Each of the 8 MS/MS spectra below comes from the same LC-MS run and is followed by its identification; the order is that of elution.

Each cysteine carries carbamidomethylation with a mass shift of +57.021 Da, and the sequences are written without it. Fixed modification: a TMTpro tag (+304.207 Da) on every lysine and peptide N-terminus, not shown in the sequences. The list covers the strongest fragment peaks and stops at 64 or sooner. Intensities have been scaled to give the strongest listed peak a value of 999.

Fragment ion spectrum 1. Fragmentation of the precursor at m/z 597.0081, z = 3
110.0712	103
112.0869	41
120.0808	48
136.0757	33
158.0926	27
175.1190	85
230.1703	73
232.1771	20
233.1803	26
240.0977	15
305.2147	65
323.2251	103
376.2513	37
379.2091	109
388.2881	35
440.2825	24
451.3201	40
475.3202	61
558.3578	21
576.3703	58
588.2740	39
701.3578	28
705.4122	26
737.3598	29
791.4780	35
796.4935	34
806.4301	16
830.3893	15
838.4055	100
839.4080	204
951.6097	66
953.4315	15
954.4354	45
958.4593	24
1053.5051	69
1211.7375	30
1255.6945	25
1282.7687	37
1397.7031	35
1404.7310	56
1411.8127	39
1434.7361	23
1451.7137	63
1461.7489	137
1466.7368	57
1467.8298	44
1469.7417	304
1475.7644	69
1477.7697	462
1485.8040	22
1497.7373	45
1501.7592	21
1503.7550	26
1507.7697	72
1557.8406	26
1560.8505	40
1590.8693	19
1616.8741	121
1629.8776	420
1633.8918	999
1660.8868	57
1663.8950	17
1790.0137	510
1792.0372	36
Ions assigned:
y1 +R 175.1190
y3 +GF 379.2091
y7 737.3598
y8 +T 838.4055
y9 +D 953.4315
b3 +KVD 951.6097
b9 1467.8298
y1-17 158.0926
R-17 immonium 112.0869
F immonium 120.0808
whole tag 305.2147
Candidates:
1) KVDTGTAEGFR | very likely
Share of listed intensity explained: 11%

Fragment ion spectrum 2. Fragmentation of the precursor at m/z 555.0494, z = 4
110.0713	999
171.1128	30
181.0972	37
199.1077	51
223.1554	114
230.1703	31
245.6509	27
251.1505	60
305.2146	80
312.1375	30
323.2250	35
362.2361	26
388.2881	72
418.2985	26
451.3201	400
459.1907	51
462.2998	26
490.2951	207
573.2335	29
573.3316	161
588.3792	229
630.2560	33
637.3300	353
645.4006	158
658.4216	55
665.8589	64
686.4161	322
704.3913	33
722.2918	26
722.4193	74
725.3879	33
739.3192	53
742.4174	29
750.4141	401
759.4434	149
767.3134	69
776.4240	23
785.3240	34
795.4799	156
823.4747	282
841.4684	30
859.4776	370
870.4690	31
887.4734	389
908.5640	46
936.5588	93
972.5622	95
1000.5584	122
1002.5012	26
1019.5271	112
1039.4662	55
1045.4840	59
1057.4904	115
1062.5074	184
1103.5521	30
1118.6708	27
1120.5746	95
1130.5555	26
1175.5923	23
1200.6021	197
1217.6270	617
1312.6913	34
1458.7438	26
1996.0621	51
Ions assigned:
y1 +K 451.3201
y2 +H 588.3792
y3 +G 645.4006
y4 +N 759.4434
y6 +ME 1019.5271
y7 +T 1120.5746
y8 +P 1217.6270
y9^2+ +I 665.8589
b1 +G 362.2361
b2 +Q 490.2951
b3 +M[+15.9949] 637.3300
b4 +L 750.4141
b5 +H 887.4734
b6 +I 1000.5584
b10 1458.7438
y4-17 742.4174
y5-18 870.4690
y6-17 1002.5012
y7-17 1103.5521
y8-17 1200.6021
y10-18^2+ 725.3879
b3-64 573.3316
b4-64 686.4161
b5-64 823.4747
b6-64 936.5588
a2 462.2998
a4 722.4193
a5 859.4776
a6 972.5622
internal PT-28 171.1128
internal PT-18 181.0972
internal PT 199.1077
internal LH-28 223.1554
internal LH 251.1505
internal PTME 459.1907
internal PTMEN 573.2335
internal PTMENG 630.2560
H immonium 110.0713
whole tag 305.2146
Candidates:
1) GQM[+15.9949]LHIPTMENGHK | near certain
Share of listed intensity explained: 83%

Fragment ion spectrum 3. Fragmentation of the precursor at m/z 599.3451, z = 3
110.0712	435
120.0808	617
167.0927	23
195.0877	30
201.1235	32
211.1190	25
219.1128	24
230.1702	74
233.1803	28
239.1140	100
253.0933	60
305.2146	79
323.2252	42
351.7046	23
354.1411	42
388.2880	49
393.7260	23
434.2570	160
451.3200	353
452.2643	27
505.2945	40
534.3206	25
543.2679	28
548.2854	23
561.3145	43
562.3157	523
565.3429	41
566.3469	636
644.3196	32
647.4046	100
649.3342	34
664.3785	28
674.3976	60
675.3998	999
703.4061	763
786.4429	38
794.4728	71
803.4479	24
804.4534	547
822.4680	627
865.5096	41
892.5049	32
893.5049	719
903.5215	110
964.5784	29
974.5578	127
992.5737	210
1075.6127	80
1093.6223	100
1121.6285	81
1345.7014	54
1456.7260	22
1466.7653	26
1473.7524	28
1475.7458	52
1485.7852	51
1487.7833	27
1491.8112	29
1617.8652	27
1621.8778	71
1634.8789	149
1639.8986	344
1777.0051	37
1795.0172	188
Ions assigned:
y1 +K 451.3200
y2 +D 566.3469
y3 +H 703.4061
y4 +T 804.4534
y5 +V 903.5215
y5^2+ 452.2643
y6 +A 974.5578
y7 +F 1121.6285
y7^2+ 561.3145
b1 +E 434.2570
b2 +Q 562.3157
b3 +L 675.3998
b4 +F 822.4680
b5 +A 893.5049
b6 +V 992.5737
b7 +T 1093.6223
b9 +HD 1345.7014
y4-18 786.4429
y4-18^2+ 393.7260
b7-18 1075.6127
a2 534.3206
a3 647.4046
a4 794.4728
a5 865.5096
a6 964.5784
internal VT 201.1235
internal TH-28 211.1190
internal FA 219.1128
internal TH 239.1140
internal HD 253.0933
internal THD 354.1411
H immonium 110.0712
F immonium 120.0808
whole tag 305.2146
Candidates:
1) EQLFAVTHDK | near certain
Share of listed intensity explained: 83%
Source protein: Presequence protease, mitochondrial (Pitrm1, A0A0G2K6D5)

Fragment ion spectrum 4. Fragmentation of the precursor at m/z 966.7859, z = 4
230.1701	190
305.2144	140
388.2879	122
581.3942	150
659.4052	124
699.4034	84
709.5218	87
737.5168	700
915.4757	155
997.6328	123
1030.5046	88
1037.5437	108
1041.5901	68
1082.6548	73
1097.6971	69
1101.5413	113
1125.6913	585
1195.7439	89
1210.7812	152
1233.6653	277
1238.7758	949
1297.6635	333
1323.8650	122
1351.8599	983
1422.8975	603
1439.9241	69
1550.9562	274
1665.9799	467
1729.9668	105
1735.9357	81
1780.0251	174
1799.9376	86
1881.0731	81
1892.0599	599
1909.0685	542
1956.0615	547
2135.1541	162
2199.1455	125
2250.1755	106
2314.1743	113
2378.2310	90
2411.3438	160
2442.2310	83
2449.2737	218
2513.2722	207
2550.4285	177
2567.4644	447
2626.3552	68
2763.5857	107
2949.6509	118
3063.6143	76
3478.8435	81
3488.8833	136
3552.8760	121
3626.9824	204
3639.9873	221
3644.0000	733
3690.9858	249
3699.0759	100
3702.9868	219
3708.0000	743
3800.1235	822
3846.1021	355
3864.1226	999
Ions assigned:
y3 +TKM[+15.9949] 699.4034
y5 +SE 915.4757
y6 +D 1030.5046
y7 +A 1101.5413
y9 +PV 1297.6635
y10 +K 1729.9668
y12 +PE 1956.0615
y14 +NE 2199.1455
y15 +D 2314.1743
y16 +Q 2442.2310
y17 +A 2513.2722
y18 +I 2626.3552
b1 +K 737.5168
b3 +PY 997.6328
b4 +Q 1125.6913
b5 +L 1238.7758
b6 +I 1351.8599
b7 +A 1422.8975
b8 +Q 1550.9562
b9 +D 1665.9799
b10 +N 1780.0251
b11 +E 1909.0685
b13 +PE 2135.1541
b14 +K 2567.4644
b16 +PV 2763.5857
b18 +AD 2949.6509
b22 3699.0759
y7-64 1037.5437
y9-64 1233.6653
y12-64 1892.0599
y15-64 2250.1755
y16-64 2378.2310
y17-64 2449.2737
y22-64 3063.6143
b14-17 2550.4285
a1 709.5218
a4 1097.6971
a5 1210.7812
a6 1323.8650
a11 1881.0731
parent 3864.1226
internal PEK 659.4052
whole tag 305.2144
Candidates:
1) KPYQLIAQDNEPEKPVADSETKM[+15.9949] | near certain
Share of listed intensity explained: 70%
Source protein: Excitatory amino acid transporter 1 (Slc1a3, P24942)

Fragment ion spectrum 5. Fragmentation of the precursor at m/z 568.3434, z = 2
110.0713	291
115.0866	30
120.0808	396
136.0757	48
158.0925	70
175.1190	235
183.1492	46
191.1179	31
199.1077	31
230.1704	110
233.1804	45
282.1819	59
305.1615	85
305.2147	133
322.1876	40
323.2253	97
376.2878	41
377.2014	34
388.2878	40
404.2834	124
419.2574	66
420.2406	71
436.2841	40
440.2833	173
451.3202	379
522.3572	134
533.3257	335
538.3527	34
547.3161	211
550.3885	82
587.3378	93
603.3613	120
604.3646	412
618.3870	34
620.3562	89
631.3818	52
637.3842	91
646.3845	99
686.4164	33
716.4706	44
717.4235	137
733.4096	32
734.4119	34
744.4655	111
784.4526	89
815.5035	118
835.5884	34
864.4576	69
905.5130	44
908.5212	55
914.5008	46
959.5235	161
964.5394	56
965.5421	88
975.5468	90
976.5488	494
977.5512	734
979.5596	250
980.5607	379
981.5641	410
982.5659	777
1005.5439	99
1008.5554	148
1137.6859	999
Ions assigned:
y1 +R 175.1190
y2 +F 322.1876
y5 +PLA 603.3613
b1 +V 404.2834
b2 +E 533.3257
y1-17 158.0925
y2-17 305.1615
a1 376.2878
F immonium 120.0808
whole tag 305.2147
Candidates:
1) VEPLAFR | very likely
Share of listed intensity explained: 16%
Source protein: Beta-hexosaminidase subunit alpha (Hexa, Q641X3)

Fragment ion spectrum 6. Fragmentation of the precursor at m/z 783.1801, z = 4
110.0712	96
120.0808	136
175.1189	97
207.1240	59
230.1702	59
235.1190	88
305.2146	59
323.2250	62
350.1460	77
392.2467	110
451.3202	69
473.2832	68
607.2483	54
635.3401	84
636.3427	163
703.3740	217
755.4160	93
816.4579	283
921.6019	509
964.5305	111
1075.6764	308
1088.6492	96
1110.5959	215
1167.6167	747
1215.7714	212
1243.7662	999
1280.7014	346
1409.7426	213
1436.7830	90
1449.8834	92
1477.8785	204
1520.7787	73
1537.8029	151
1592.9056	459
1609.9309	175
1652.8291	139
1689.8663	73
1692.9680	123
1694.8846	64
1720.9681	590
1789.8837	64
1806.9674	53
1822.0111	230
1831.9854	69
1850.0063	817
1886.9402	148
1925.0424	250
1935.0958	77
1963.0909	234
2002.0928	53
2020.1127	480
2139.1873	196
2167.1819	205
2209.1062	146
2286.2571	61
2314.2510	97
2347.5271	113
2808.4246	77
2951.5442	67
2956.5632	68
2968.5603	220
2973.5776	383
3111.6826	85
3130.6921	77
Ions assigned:
y1 +R 175.1189
y4 +GLQ 473.2832
y6 +ET 703.3740
y7 +L 816.4579
y9 +FF 1110.5959
y10 +G 1167.6167
y11 +L 1280.7014
y12 +E 1409.7426
y13 +Q 1537.8029
y14 +D 1652.8291
y15 +H 1789.8837
y16 +P 1886.9402
y20 2209.1062
b1 +S 392.2467
b3 +PK 921.6019
b5 +PG 1075.6764
b7 +PA 1243.7662
b9 +PH 1477.8785
b10 +D 1592.9056
b11 +Q 1720.9681
b12 +E 1850.0063
b13 +L 1963.0909
b14 +G 2020.1127
b15 +F 2167.1819
b16 +F 2314.2510
y13-17 1520.7787
b12-18 1831.9854
b14-18 2002.0928
a7 1215.7714
a9 1449.8834
a11 1692.9680
a12 1822.0111
a13 1935.0958
a15 2139.1873
a16 2286.2571
internal PH-28 207.1240
internal PH 235.1190
internal PHD 350.1460
internal PHDQE 607.2483
H immonium 110.0712
F immonium 120.0808
whole tag 305.2146
Candidates:
1) SPKPGPAPHDQELGFFLETGLQR | near certain
Share of listed intensity explained: 79%
Source protein: Tetratricopeptide repeat protein 7B (Ttc7b, A0A8I6A7F1)

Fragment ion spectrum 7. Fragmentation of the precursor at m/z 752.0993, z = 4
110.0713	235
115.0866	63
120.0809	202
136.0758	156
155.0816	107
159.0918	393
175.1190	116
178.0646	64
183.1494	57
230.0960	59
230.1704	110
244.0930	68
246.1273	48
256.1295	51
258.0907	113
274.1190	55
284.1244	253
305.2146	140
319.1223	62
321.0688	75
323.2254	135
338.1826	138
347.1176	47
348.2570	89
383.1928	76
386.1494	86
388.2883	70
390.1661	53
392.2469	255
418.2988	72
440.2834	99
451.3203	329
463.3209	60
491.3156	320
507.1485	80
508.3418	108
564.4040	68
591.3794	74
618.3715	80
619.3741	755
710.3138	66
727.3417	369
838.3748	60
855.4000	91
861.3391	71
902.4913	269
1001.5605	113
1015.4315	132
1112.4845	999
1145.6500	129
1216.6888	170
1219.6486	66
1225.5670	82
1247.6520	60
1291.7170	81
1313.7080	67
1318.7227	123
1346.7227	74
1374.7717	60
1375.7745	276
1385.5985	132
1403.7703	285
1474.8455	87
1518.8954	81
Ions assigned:
y1 +R 175.1190
y2 +Y 338.1826
y5 +PYE 727.3417
y6 +Q 855.4000
y7 +C 1015.4315
y8 +P 1112.4845
y9 +I 1225.5670
y10 +C 1385.5985
b1 +S 392.2469
b2 +V 491.3156
b3 +Q 619.3741
b6 +PGE 902.4913
b7 +V 1001.5605
y5-17 710.3138
y6-17 838.3748
a2 463.3209
a3 591.3794
internal PG 155.0816
internal PC-28 230.0960
internal PC 258.0907
internal PGE 284.1244
internal CW-28 319.1223
internal CC 321.0688
internal CW 347.1176
internal PGEV 383.1928
internal PCQ 386.1494
internal PYE 390.1661
internal CCW 507.1485
Y immonium 136.0758
W immonium 159.0918
whole tag 305.2146
Candidates:
1) SVQPGEVCCWLCIPCQPYEYR | near certain
Share of listed intensity explained: 61%
Source protein: Metabotropic glutamate receptor 2 (Grm2, P31421)

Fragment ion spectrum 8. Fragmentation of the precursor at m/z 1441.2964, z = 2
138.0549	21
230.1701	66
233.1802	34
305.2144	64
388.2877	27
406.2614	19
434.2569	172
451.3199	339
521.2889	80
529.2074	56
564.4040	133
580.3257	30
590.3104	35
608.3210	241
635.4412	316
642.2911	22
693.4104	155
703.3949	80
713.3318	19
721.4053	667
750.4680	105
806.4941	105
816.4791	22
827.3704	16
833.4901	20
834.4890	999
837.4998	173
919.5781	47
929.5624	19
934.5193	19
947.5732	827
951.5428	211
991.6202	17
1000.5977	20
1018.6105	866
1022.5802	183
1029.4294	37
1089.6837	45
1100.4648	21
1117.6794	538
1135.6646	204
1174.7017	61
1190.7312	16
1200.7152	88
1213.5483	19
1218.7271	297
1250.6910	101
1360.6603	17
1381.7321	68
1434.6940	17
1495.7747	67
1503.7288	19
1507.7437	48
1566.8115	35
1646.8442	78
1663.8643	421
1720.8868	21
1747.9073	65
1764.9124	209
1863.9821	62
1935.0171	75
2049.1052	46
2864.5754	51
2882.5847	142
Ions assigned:
y1 +K 451.3199
y2 +L 564.4040
y3 +A 635.4412
y4 +D 750.4680
y5 +S 837.4998
y6 +N 951.5428
y7 +A 1022.5802
y8 +L 1135.6646
y9 +D 1250.6910
y10 +M 1381.7321
y11 +N 1495.7747
y12 +A 1566.8115
y13 +P 1663.8643
y14 +T 1764.9124
y15 +V 1863.9821
y16 +A 1935.0171
b1 +E 434.2569
b2 +S 521.2889
b3 +S 608.3210
b4 +L 721.4053
b5 +I 834.4890
b6 +L 947.5732
b7 +A 1018.6105
b8 +V 1117.6794
b9 +T 1218.7271
y6-17 934.5193
y13-17 1646.8442
b3-18 590.3104
b4-18 703.3949
b5-18 816.4791
b6-18 929.5624
b7-18 1000.5977
b9-18 1200.7152
a1 406.2614
a3 580.3257
a4 693.4104
a5 806.4941
a6 919.5781
a8 1089.6837
a9 1190.7312
internal PANMD 529.2074
internal PANMDL 642.2911
whole tag 305.2144
Candidates:
1) ESSLILAVTPANMDLANSDALK | near certain
Share of listed intensity explained: 91%
Source protein: Dynamin-2 (Dnm2, P39052)

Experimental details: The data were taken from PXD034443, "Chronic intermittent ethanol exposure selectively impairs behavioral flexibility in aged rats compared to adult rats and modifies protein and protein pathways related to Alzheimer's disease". Derived from Rattus norvegicus. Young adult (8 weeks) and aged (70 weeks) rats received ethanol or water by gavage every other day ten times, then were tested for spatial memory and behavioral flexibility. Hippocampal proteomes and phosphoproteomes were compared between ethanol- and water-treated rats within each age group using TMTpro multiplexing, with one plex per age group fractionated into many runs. The sample: material: hippocampus; time: young adult (8 weeks old at start); tmt mix: ethanol gavage and water gavage rats; fraction: 5. Peptides were generated by digestion with trypsin. MS/MS acquired on Q Exactive HF.